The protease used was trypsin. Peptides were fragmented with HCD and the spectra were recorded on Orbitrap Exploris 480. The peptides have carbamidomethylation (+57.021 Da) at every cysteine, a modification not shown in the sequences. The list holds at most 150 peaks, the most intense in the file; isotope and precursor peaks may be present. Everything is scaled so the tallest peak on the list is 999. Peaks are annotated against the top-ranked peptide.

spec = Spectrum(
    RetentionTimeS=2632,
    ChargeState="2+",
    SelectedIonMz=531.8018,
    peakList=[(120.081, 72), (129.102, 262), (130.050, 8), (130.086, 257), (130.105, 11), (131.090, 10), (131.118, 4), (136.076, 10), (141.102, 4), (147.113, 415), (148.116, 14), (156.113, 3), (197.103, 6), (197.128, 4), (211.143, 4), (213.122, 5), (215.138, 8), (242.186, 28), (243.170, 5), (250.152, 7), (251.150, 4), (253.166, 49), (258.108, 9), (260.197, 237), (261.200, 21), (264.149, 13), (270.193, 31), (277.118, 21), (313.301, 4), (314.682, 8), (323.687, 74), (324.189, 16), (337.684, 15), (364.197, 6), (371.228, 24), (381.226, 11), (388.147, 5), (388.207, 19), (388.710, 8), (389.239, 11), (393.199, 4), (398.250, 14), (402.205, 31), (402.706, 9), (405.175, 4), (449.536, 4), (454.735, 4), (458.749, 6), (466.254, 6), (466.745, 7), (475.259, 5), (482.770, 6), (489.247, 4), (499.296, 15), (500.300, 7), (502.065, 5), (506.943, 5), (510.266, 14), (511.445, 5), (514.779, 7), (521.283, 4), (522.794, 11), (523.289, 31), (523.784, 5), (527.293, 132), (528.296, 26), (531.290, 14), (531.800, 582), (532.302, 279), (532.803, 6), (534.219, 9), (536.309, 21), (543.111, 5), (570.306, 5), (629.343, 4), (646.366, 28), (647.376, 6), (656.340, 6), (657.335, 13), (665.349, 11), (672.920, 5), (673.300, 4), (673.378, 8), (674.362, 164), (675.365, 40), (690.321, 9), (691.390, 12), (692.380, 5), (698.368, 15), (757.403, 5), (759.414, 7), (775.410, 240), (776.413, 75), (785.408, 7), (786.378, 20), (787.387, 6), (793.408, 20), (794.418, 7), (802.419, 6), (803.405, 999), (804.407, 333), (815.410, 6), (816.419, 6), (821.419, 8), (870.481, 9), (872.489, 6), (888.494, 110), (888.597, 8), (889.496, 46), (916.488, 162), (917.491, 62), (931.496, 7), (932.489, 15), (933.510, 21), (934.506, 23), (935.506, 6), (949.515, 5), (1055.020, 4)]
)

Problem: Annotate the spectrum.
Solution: imm F at 120.081; y1-H2O at 129.102; y1-NH3 at 130.086; y1-H2O iso1 at 130.105; y1-NH3 iso1 at 131.090; y1 at 147.113; y1 iso1 at 148.116; y2-H2O at 242.186; y2-NH3 at 243.170; b2-NH3 at 253.166; QE internal at 258.108; y2 at 260.197; y2 iso1 at 261.200; b4++ at 264.149; b2 at 270.193; EF internal at 277.118; b5++ at 337.684; y3-H2O at 371.228; b3-NH3 at 381.226; y3 at 389.239; b6-H2O++ at 393.199; b3 at 398.250; b6++ at 402.205; b6++ iso1 at 402.706; QEF internal at 405.175; b7++ at 458.749; y7-H2O++ at 466.254; y7-NH3++ at 466.745; y7++ at 475.259; a4 at 499.296; a4 iso1 at 500.300; b4-NH3 at 510.266; p-H2O++ at 522.794; p-NH3++ at 523.289; b4 at 527.293; b4 iso1 at 528.296; p++ at 531.800; p++ iso1 at 532.302; p++ iso2 at 532.803; QEFE internal at 534.219; y4 at 536.309; a5 at 646.366; b5-NH3 at 657.335; y5 at 665.349; b5 at 674.362; b5 iso1 at 675.365; a6 at 775.410; a6 iso1 at 776.413; b6-NH3 at 786.378; b6-NH3 iso1 at 787.387; y6 at 793.408; y6 iso1 at 794.418; b6 at 803.405; b6 iso1 at 804.407; a7 at 888.494; a7 iso1 at 889.496; b7 at 916.488; b7 iso1 at 917.491; y7-H2O at 931.496; y7-NH3 at 932.489; y7 at 949.515

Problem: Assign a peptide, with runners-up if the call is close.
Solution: LRQEFEIK
ID confidence: 99%

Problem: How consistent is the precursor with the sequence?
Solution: The m/z calculates to 531.8007, so the error is +2.0 ppm.

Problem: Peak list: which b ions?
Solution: b2, b3, b4, b5, b6 and b7.

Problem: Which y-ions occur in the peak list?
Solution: y1, y2, y3, y4, y5, y6 and y7.